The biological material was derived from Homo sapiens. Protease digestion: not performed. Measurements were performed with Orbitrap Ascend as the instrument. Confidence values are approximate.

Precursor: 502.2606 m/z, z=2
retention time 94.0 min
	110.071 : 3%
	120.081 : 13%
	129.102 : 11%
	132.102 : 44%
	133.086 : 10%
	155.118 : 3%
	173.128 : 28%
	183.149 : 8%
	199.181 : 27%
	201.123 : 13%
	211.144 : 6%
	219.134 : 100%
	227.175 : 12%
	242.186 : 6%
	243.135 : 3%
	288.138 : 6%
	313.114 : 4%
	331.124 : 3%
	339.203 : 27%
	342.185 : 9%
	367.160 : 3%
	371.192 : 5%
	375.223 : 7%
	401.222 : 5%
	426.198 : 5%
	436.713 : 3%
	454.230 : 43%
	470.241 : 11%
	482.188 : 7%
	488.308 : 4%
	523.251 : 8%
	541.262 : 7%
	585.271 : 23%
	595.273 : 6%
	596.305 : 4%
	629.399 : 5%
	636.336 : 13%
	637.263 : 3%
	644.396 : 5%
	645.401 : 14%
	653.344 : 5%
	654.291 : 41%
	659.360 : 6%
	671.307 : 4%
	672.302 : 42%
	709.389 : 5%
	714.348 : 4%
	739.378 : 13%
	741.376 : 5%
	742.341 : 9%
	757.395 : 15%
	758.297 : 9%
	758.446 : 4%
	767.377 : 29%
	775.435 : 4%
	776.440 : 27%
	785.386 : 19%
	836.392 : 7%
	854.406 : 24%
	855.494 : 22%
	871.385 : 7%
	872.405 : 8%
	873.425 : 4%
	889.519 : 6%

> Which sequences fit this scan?
MPLQDSISL (98%)

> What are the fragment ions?
132.10 -> y1; 183.15 -> PL-28 internal; 201.12 -> y2-18; 211.14 -> PL internal; 219.13 -> y2; 313.11 -> QDS-18 internal; 331.12 -> QDS internal; 339.20 -> PLQ internal; 342.19 -> b3; 454.23 -> PLQD internal; 470.24 -> b4; 541.26 -> PLQDS internal; 585.27 -> b5; 654.29 -> b6-18; 672.30 -> b6; 757.40 -> a7; 767.38 -> b7-18; 785.39 -> b7; 854.41 -> b8-18

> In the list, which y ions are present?
y1 and y2.

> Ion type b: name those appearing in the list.
b3, b4, b5, b6 and b7.

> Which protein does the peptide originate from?
Nuclear protein localization protein 4 homolog (NPLOC4, Q8TAT6), residues 519 to 527.

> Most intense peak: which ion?
m/z: 219.134 | Ion: y2 | Description: the last 2 residues (SL), charge 1+